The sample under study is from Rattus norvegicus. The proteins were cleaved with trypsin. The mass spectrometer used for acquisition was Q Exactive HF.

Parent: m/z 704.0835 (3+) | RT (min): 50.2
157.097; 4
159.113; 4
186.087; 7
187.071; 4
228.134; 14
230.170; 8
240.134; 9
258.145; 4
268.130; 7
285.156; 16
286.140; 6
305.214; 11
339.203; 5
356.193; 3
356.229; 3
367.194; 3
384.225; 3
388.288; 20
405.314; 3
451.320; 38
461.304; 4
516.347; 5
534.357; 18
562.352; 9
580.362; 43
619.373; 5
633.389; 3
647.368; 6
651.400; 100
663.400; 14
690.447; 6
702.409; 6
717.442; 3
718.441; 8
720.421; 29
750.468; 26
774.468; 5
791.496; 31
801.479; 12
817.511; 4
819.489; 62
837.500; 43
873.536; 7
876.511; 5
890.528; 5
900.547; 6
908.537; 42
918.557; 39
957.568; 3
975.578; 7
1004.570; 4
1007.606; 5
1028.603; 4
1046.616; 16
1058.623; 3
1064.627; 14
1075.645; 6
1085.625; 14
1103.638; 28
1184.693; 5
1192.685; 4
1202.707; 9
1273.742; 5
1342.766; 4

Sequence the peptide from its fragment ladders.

The neutral mass of the precursor (m/z 704.0835, 3+) is 2109.229 Da.

y ions in order from the C-terminus, measured from water plus a proton (19.018):
y1 451.320: +432.302 = K(+304.21)
y2 580.362: +129.042 = E
y3 651.400: +71.038 = A
y4 750.468: +99.068 = V
y5 837.500: +87.032 = S
y6 908.537: +71.037 = A
y7 1007.606: +99.069 = V
y8 1064.627: +57.021 = G
y9 1192.685: +128.058 = Q
Taking the last y ion from MH+ leaves 917.55 = a gap of unknown composition

b series, N-terminal end first, starting from the mass of a proton (1.007):
b2 534.357: +533.350 = a gap that fits K(+304.21) + T (order open)
b3 663.400: +129.043 = E
b4 720.421: +57.021 = G
b5 819.489: +99.068 = V
b6 918.557: +99.068 = V
b7 1046.616: +128.059 = Q
b8 1103.638: +57.022 = G
b9 1202.707: +99.069 = V
b10 1273.742: +71.035 = A

Result: <533.350>EGVVQGVASVAEK[TMTpro], incomplete where a mass is shown.

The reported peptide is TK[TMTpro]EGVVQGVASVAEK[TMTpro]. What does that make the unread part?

TK[TMTpro] accounts for the 533.350 gap (calc. 533.350).
Total: 2109.229 Da calculated, 2109.229 Da from the precursor.

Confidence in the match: secure
Fragment assignments:
y3	651.40
b5	819.49
y2	580.36
y5	837.50
y6	908.54
b6	918.56
y1	451.32
a5	791.50
b4	720.42
b8	1103.64
y4	750.47
b2	534.36
b7	1046.62
internal VQG	285.16
y8	1064.63
b3	663.40
b8-18	1085.63
internal VQ	228.13
b5-18	801.48
tag ion	305.21
internal VAS-18	240.13
b9	1202.71
y2-18	562.35
internal K[TMTpro]EGV	718.44
internal QG	186.09
internal EGV-18	268.13
b6-18	900.55
a8	1075.65
internal EGV	286.14
b4-18	702.41
y6-18	890.53
b2-18	516.35
internal K[TMTpro]EG	619.37
b10	1273.74
b9-18	1184.69
y7	1007.61
internal VAS	258.15
b7-18	1028.60
internal GV	157.10
internal EG	187.07
y9	1192.69
b11-18	1342.77
internal GVVQ	384.23
internal QGVA	356.19
y3-18	633.39